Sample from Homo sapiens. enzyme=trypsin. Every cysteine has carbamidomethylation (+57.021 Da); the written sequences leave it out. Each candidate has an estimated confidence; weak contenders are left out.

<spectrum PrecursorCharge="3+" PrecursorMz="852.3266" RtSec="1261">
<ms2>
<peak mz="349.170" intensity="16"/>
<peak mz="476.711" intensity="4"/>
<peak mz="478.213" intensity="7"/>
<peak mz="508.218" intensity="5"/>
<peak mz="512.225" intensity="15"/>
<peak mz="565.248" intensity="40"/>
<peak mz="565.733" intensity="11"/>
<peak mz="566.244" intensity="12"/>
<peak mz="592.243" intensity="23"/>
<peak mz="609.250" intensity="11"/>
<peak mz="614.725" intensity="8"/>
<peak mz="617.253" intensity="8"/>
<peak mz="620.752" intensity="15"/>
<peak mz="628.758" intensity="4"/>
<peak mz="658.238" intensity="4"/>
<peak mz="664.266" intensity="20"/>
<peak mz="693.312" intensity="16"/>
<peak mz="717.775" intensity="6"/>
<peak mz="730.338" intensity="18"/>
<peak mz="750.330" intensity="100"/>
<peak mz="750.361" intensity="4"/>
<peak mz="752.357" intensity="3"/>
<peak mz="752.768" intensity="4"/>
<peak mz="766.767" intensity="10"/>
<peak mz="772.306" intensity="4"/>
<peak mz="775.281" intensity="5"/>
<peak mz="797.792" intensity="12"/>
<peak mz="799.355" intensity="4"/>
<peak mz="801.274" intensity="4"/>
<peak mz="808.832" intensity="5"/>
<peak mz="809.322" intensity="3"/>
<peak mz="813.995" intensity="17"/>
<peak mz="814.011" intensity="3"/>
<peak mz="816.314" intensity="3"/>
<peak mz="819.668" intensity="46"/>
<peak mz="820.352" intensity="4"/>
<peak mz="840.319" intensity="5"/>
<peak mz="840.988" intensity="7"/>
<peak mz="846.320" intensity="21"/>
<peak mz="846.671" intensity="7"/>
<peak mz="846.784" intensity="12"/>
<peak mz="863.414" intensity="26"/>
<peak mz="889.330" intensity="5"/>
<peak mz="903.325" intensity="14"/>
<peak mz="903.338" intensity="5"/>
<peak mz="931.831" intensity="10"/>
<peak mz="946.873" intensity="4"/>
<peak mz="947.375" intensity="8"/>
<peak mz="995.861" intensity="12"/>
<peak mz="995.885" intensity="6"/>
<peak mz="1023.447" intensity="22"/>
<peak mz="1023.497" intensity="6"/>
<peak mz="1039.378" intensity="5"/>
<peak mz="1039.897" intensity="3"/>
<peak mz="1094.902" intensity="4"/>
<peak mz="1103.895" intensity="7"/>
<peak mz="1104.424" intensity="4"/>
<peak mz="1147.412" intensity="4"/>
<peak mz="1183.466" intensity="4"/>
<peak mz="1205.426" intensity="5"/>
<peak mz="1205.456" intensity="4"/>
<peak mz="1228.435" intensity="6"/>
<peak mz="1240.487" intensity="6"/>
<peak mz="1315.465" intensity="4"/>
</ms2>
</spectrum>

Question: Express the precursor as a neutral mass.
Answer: That works out to 2553.958 Da: (m/z − 1.00728) × 3.

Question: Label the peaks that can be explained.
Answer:
349.170: y3
478.213: y4
508.218: b9-H3PO4(2+)
512.225: y9(2+)
565.248: y5
565.733: b10-H3PO4(2+)
592.243: y10(2+)
609.250: b11-H3PO4(2+)
614.725: b10(2+)
617.253: b5
620.752: y11(2+)
658.238: b11(2+)
664.266: y12(2+)
693.312: y6
717.775: b13-H3PO4(2+)
730.338: b6
750.330: y7
766.767: b13(2+)
772.306: y14(2+)
797.792: b14-H3PO4(2+)
799.355: b7-H3PO4
819.668: parent-H3PO4(3+)
846.320: parent-H2O(3+)
846.784: b14(2+)
863.414: y8
903.325: b15(2+)
931.831: b16(2+)
946.873: b17-H3PO4(2+)
995.861: b17(2+)
1023.447: y9
1039.378: b18(2+)
1094.902: b19-H2O(2+)
1103.895: b19(2+)
1147.412: b20(2+)
1183.466: y10
1228.435: b10
1240.487: y11
1315.465: b11

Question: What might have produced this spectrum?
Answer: ERDSELS(ph)DTDSGCCLGQSESDK (prob. 90%); ERDSELSDT(ph)DSGCCLGQSESDK (prob. 5%)

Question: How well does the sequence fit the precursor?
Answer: Error +4.2 ppm vs. calculated m/z 852.3230.

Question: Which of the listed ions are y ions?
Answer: y3, y4, y5, y6, y7, y8, y9, y10, y11, y12 and y14.

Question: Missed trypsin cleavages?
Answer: 1 (after R2).

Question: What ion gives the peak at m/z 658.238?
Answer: The signal at m/z 658.238 corresponds to b11(2+), namely the first 11 residues (ERDSELSDTDS), charge 2+.